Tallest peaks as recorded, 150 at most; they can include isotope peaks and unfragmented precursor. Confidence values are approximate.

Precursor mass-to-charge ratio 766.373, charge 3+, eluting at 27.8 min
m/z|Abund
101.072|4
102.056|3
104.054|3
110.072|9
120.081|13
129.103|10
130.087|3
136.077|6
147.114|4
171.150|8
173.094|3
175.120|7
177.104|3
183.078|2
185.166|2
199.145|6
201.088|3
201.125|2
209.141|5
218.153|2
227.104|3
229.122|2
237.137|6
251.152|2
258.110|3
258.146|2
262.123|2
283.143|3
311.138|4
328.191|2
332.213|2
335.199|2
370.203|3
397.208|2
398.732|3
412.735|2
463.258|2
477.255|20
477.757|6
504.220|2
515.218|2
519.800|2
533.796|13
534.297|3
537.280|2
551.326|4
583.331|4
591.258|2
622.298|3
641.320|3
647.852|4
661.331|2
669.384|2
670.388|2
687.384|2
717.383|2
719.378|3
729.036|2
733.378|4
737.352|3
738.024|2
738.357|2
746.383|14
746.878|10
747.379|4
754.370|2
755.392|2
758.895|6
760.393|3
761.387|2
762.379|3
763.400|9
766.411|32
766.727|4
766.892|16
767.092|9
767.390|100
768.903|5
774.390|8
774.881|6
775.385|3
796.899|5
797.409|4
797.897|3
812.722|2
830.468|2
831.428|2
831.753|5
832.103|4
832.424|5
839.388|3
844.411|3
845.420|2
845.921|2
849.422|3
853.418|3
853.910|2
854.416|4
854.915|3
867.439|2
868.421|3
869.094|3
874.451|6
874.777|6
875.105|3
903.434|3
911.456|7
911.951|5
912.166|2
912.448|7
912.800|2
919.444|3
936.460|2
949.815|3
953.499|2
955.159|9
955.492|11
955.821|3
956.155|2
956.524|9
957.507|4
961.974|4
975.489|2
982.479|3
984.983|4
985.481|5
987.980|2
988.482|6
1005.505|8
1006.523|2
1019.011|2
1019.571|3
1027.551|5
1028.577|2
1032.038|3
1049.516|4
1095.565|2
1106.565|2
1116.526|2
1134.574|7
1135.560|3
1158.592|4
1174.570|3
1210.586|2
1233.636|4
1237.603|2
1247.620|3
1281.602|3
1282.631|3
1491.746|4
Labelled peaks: 175.12 = y1 +R | 537.28 = y4 +YAQ | 867.44 = y7 +SKD | 982.48 = y8 +D | 1095.57 = y9 +L | 1210.59 = y10 +D | 1281.60 = y11 +A | 641.32 = y11^2+ | 1491.75 = y13 +PL | 746.38 = y13^2+ | 796.90 = y14^2+ +T | 854.42 = y15^2+ +D | 911.46 = y16^2+ +N | 984.98 = y17^2+ +F | 201.09 = b2 +EA | 258.11 = b3 +G | 762.38 = y6-18 | 849.42 = y7-18 | 183.08 = b2-18 | 311.14 = b4-18 | 102.06 = a1 | 173.09 = a2 | 397.21 = int(PLAD) | 101.07 = Imm-Q | 120.08 = Imm-F | 136.08 = Imm-Y | 746.88 = y13^2+ M+1 | 747.38 = y13^2+ M+2 | 854.92 = y15^2+ M+1 | 911.95 = y16^2+ M+1 | 912.45 = y16^2+ M+2 | 985.48 = y17^2+ M+1
Hits: {"EAGAFNDTPLADLDSKDYAQR": "good, 90%"}
Elemental formula: C98H149N27O37
Theoretical neutral mass: 2296.0608 Da
Bonds covered: 14 of 20
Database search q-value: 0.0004
Precursor neutral mass: 2296.097 Da
Likely interfering peptide: HVLHTVHELVEGNAPDYQIK, charge 3, m/z 767.07; its peaks: 147.11 = y1 | 237.14 = b2 | 551.33 = y4 | 763.40 = y6 | 953.50 = b8 | 1005.51 = y9

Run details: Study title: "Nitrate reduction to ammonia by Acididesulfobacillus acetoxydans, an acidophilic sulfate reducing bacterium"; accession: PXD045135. Sample source (organism): Acididesulfobacillus acetoxydans. Conditions of this sample: strain: DSM 29876; material: cells; medium: anoxic basal medium with glycerol and yeast extract; time: mid-exponential phase; treatment: nitrate as electron acceptor (20 mM nitrate). Enzymatic digestion was performed using trypsin. Instrument: Orbitrap Exploris 480; fragmentation: HCD.